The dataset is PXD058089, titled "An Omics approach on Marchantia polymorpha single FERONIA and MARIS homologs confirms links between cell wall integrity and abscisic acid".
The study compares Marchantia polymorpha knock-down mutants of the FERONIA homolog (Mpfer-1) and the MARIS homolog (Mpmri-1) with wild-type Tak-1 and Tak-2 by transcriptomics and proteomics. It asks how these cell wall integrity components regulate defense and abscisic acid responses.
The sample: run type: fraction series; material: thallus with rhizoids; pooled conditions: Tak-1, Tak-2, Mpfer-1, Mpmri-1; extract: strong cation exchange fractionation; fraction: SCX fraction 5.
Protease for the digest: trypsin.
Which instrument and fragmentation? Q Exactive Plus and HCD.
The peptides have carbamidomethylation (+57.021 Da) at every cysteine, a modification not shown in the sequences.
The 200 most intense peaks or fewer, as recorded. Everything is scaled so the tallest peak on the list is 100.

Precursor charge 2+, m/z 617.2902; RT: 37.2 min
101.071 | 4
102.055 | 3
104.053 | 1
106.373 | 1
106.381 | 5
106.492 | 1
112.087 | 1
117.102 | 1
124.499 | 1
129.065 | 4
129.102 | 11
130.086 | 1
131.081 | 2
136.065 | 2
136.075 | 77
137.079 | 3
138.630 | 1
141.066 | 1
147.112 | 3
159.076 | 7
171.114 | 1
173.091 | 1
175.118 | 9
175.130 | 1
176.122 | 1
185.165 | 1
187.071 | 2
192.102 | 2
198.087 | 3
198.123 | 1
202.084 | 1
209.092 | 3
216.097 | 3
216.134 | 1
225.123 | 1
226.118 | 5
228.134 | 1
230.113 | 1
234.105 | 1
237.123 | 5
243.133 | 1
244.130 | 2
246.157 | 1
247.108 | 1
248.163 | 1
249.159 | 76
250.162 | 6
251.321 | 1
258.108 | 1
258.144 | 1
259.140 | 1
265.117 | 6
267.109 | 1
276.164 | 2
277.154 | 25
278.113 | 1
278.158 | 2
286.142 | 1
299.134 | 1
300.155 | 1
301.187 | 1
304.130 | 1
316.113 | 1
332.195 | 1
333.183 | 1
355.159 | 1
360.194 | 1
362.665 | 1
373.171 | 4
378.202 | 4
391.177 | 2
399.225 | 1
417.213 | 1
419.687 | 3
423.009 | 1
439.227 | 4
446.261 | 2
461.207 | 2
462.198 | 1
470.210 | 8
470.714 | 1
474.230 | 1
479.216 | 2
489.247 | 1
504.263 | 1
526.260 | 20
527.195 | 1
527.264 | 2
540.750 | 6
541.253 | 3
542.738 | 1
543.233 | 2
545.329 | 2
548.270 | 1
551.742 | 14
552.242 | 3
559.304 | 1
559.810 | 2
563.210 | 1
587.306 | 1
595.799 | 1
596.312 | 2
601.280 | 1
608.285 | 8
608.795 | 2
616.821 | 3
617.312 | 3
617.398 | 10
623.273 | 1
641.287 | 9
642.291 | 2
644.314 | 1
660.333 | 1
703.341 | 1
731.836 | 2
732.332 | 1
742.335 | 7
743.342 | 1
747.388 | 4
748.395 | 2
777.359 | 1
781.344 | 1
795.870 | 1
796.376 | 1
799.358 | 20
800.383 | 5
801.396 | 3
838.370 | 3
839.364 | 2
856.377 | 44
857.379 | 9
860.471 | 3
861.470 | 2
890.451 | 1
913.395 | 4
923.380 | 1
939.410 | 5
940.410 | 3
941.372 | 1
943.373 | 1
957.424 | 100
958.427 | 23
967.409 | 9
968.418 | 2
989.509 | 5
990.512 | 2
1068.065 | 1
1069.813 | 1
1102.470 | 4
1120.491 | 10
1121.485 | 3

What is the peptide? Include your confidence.
LYTGGTDSYTR, probability 99%

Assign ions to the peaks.
m/z 957.42: y9+
m/z 136.08: immonium Y
m/z 249.16: a2+
m/z 856.38: y8+
m/z 277.15: b2+
m/z 958.43: y9+ M+1
m/z 526.26: y4+
m/z 799.36: y7+
m/z 551.74: y10-H2O++
m/z 1120.49: y10+
m/z 857.38: y8+ M+1
m/z 641.29: y5+
m/z 175.12: y1+
m/z 470.21: y9-H2O++
m/z 608.29: p-H2O++
m/z 742.34: y6+
m/z 159.08: TG internal
m/z 265.12: YT internal
m/z 250.16: a2+ M+1
m/z 939.41: y9-H2O+
m/z 237.12: YT-CO internal
m/z 378.20: b3+
m/z 1102.47: y10-H2O+
m/z 439.23: y3+
m/z 552.24: y10-H2O++ M+1
m/z 1121.49: y10+ M+1
m/z 137.08: immonium Y M+1
m/z 216.10: TGG internal
m/z 838.37: y8-H2O+
m/z 940.41: y9-H2O+ M+1
m/z 419.69: y8-H2O++
m/z 198.09: TGG-H2O internal
m/z 131.08: TG-CO internal
m/z 276.16: y2+
m/z 278.16: b2+ M+1
m/z 391.18: y7-H2O++
m/z 479.22: y9++
m/z 642.29: y5+ M+1
m/z 527.26: y4+ M+1
m/z 259.14: b2-H2O+
m/z 112.09: immonium R-NH3
m/z 141.07: TG-H2O internal
m/z 743.34: y6+ M+1
m/z 247.11: YT-H2O internal
m/z 417.21: b4-H2O+
m/z 176.12: y1+ M+1
m/z 781.34: y7-H2O+
m/z 470.71: y9-H2O++ M+1
m/z 360.19: b3-H2O+
m/z 474.23: b5-H2O+
m/z 362.67: y6-H2O++
m/z 623.27: y5-H2O+